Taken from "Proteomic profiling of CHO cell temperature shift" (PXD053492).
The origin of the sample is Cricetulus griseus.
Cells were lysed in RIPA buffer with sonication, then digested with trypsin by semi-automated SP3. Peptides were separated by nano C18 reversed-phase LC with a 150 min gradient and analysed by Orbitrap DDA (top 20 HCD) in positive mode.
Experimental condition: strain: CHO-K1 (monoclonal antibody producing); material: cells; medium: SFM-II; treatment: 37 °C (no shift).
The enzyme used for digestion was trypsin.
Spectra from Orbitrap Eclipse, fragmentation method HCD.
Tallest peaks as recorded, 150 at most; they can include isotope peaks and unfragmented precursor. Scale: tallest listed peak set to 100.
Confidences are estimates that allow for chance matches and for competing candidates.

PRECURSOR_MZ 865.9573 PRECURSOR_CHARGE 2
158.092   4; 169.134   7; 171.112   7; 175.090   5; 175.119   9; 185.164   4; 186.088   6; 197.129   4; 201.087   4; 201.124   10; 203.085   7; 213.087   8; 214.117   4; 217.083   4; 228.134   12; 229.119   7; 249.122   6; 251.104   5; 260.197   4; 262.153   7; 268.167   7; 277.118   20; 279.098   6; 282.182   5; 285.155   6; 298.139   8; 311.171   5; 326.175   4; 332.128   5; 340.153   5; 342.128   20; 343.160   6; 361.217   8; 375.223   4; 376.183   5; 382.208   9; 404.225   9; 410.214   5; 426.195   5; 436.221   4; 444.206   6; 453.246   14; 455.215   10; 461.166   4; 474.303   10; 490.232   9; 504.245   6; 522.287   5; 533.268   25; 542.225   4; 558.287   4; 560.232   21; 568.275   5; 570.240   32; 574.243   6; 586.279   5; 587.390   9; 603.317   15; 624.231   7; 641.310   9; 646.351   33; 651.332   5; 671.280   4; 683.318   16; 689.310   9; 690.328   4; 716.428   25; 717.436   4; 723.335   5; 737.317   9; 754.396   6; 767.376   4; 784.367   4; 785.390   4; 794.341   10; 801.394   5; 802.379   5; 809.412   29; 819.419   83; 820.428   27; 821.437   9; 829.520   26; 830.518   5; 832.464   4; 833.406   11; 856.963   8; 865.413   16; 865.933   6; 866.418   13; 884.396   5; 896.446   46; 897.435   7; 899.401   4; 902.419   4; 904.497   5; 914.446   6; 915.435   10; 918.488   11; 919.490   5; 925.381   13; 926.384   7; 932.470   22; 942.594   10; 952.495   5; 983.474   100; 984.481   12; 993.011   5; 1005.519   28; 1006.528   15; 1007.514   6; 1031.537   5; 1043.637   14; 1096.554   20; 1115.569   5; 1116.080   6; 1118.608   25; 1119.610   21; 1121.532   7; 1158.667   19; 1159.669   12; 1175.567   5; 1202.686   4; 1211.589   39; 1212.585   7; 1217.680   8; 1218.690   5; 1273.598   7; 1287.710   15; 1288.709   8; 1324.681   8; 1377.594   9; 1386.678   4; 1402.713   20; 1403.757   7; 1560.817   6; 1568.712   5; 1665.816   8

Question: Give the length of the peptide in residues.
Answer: 16 residues in total.

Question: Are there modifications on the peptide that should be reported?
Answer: None.

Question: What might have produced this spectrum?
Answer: GLGTDEDTLIEILVSR
ID confidence: 0.99
Alternative assignments: -

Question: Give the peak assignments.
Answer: y1-17 at 158.092, b2 at 171.112, y1 at 175.119, b3 at 228.134, y2 at 262.153, b4-18 at 311.171, y3 at 361.217, b5-18 at 426.195, b5 at 444.206, y4 at 474.303, y5 at 587.390, y6 at 716.428, y6 iso1 at 717.436, y7 at 829.520, y7 iso1 at 830.518, precursor-18(2+) at 856.963, b9-18 at 884.396, b9 at 902.419, y8 at 942.594, y9 at 1043.637, y10 at 1158.667, y10 iso1 at 1159.669, y11 at 1287.710, y12 at 1402.713, y14 at 1560.817
Another precursor seems to contribute: MAEEYLGMPVANAVISVPAEFDLK [z=3] - b2 at 203.085, y2 at 260.197, b3 at 332.128, y3 at 375.223, b4 at 461.166, y4 at 522.287, b5 at 624.231, y5 at 651.332, b6 at 737.317, b7 at 794.341, y7 at 819.419, y8 at 918.488, b8 at 925.381, y9 at 1005.519, y10 at 1118.608, y11 at 1217.680, y12 at 1288.709